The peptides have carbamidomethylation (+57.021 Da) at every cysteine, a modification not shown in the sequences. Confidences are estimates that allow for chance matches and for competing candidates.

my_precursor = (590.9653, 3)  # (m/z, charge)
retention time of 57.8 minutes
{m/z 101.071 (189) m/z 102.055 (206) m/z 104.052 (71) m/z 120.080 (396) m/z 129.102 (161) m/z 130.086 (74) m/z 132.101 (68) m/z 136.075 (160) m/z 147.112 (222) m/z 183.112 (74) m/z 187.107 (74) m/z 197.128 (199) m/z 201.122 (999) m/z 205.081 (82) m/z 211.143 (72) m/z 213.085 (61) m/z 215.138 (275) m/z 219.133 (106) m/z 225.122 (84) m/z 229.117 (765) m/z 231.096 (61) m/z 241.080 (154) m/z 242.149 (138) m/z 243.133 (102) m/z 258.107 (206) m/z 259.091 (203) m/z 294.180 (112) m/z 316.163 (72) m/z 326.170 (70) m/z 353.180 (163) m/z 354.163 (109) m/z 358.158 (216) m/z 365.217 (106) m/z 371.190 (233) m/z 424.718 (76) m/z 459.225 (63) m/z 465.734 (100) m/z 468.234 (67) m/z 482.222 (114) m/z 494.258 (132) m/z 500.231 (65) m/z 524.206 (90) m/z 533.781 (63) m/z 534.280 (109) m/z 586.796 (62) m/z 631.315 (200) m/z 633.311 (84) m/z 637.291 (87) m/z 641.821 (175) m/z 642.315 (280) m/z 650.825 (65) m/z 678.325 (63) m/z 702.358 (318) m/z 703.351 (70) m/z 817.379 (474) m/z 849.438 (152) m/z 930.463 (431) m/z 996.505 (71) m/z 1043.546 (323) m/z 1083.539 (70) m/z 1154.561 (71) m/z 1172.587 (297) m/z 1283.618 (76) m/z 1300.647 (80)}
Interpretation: VEEIQELLDAHEAFK - firm
Modifications: none; Theoretical neutral mass: 1769.8836 Da; Error: -5.4 ppm; Matched intensity: 78%; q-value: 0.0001; Neutral mass: 1769.874 Da; Peptide ends: one end was not made by the enzyme; Order taken from the database: V1-E2
Assignments: {"immonium Q": 101.071, "immonium E": 102.055, "immonium F": 120.080, "y1-18": 129.102, "y1-17": 130.086, "y1": 147.112, "y3^2": 183.112, "a2": 201.122, "int EI-28": 215.138, "int EI-18": 225.122, "b2": 229.117, "int EE-28": 231.096, "int EE-18": 241.080, "int IQ": 242.149, "int EI": 243.133, "int QE": 258.107, "int EE": 259.091, "y2": 294.180, "y5^2": 316.163, "int EIQ-18": 353.180, "b3": 358.158, "y3": 365.217, "int EIQ": 371.190, "y8^2": 465.734, "y4": 494.258, "int EEIQ": 500.231, "y10^2": 586.796, "y5": 631.315, "y11-18^2": 641.821, "y11-17^2": 642.315, "y11^2": 650.825, "y6": 702.358, "y7": 817.379, "y8": 930.463, "y9": 1043.546, "y10": 1172.587, "y11-17": 1283.618, "y11": 1300.647}

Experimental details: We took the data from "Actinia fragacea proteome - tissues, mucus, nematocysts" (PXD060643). The sample derives from Actinia fragacea. The sample: extract: SDT buffer protein extract, trypsin digest. The peptides result from digestion with trypsin. Fragmentation: HCD; instrument: Q Exactive HF.